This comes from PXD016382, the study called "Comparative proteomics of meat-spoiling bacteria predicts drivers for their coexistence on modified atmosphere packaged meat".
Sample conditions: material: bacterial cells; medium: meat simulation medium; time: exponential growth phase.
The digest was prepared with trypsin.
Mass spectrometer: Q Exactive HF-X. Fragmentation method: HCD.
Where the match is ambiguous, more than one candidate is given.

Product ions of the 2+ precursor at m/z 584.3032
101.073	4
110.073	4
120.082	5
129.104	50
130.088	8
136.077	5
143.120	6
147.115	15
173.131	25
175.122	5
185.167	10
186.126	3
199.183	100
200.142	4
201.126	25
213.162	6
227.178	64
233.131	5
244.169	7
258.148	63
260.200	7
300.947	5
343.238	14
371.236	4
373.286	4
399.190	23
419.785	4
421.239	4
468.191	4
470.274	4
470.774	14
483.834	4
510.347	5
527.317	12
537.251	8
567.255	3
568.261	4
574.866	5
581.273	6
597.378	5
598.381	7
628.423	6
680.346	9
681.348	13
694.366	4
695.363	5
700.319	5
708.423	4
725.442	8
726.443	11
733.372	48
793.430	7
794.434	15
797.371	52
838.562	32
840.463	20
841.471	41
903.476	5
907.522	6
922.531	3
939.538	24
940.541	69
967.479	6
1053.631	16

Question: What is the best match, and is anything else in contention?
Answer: SLGLPYGSAM(+15.99)R
Match probability: 0.99

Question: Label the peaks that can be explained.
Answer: 175.122 [y1]; 537.251 [y5]; 700.319 [y6]; 797.371 [y7]; 399.190 [y7^2+]; 967.479 [y9]; 201.126 [b2]; 258.148 [b3]; 371.236 [b4]; 733.372 [y7-64]; 903.476 [y9-64]; 173.131 [a2]; 343.238 [a4]; 136.077 [imm. Y]

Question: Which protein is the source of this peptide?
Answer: ABC transporter substrate-binding protein/permease (KII88_01910, A0AB35FXG3, Leuconostoc gelidum), residues 386 to 396; number of other genes with the same peptide: 1.

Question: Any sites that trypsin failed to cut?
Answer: The peptide contains none.

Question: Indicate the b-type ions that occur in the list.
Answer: b2, b3 and b4.